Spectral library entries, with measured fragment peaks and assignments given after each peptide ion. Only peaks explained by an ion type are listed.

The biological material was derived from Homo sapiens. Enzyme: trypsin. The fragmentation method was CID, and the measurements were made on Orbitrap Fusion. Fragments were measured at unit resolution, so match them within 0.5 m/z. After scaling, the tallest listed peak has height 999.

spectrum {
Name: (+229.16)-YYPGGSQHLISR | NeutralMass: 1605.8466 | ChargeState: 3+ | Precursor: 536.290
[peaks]
983.52:218 b7 M+1
982.55:376 b7
767.41:380 b5
717.13:121 b11²⁺
710.44:158 b4
708.11:127 b11-H2O²⁺
673.59:165 b10²⁺
626.45:257 y5 M+1
625.39:684 y5
616.93:475 b9²⁺
607.97:122 y11²⁺ or b9-H2O²⁺
560.51:700 b8²⁺
557.32:152 b2 M+1
556.29:470 b2
551.45:130 b8-H2O²⁺
530.51:999 parent-H2O³⁺
526.72:294 y10²⁺
489.32:255 y4 M+1
488.35:705 y4
449.48:172 y8²⁺
376.26:175 y3 M+1
375.26:562 y3
313.37:371 y5²⁺
262.10:135 y2
}
Posterior probability: 99%

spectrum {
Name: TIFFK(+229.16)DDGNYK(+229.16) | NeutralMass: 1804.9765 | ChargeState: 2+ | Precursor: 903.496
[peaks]
1430.83:67 b10
1267.65:88 b9
1097.65:314 b7 M+1
1096.65:999 b7
982.63:93 b6 M+1
981.61:371 b6
941.53:65 y6 M+1
940.51:192 y6
894.68:157 parent-H2O²⁺
867.62:73 b5 M+1
866.58:116 b5
826.42:89 y5 M+1
825.50:690 y5
796.57:638 y9²⁺
722.94:241 y8²⁺
711.49:178 y4 M+1
710.47:961 y4
649.30:64 y7²⁺
539.30:98 y2
}
Posterior probability: 99%